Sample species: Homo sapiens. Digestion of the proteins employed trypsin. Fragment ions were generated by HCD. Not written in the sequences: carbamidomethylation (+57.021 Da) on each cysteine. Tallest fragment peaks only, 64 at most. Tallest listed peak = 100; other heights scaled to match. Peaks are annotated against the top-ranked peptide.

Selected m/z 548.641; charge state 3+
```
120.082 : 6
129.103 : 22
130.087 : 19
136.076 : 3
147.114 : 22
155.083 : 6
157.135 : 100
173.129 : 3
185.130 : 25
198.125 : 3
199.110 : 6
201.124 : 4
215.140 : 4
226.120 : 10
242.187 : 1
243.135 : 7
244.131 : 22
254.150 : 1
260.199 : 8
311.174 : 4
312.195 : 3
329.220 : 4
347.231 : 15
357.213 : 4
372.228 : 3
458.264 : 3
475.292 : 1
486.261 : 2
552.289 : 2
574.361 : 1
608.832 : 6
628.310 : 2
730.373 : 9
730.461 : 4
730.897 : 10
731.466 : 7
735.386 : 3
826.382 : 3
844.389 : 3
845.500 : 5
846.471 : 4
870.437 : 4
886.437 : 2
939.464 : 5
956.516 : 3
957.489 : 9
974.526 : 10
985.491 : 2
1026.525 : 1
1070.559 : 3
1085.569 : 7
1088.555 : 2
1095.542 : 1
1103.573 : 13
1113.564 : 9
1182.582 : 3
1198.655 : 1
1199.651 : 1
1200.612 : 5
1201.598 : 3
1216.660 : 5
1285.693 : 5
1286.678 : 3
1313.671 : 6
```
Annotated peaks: 147.114 is y1+; 260.199 is y2+; 347.231 is y3+; 475.292 is y4+; 574.361 is y5+; 730.461 is y6+; 845.500 is y7+; 974.526 is y8+; 1103.573 is y9+; 552.289 is y9++; 1216.660 is y10+; 608.832 is y10++; 185.130 is b2+; 1070.559 is b10+; 129.103 is y1-H2O+; 130.087 is y1-NH3+; 242.187 is y2-H2O+; 329.220 is y3-H2O+; 458.264 is y4-NH3+; 956.516 is y8-H2O+; 1085.569 is y9-H2O+; 1198.655 is y10-H2O+; 1199.651 is y10-NH3+; 254.150 is b3-H2O+; 311.174 is b4-H2O+; 157.135 is a2+; 173.129 is int(LS-CO); 201.124 is int(LS); 215.140 is int(LE-CO); 226.120 is int(SGV-H2O); 243.135 is int(LE); 244.131 is int(SGV); 357.213 is int(LSGV)
Peptide call: ALSGVLEQ(+0.98)DRVQSLK, 0.99
Share of listed intensity explained: 72%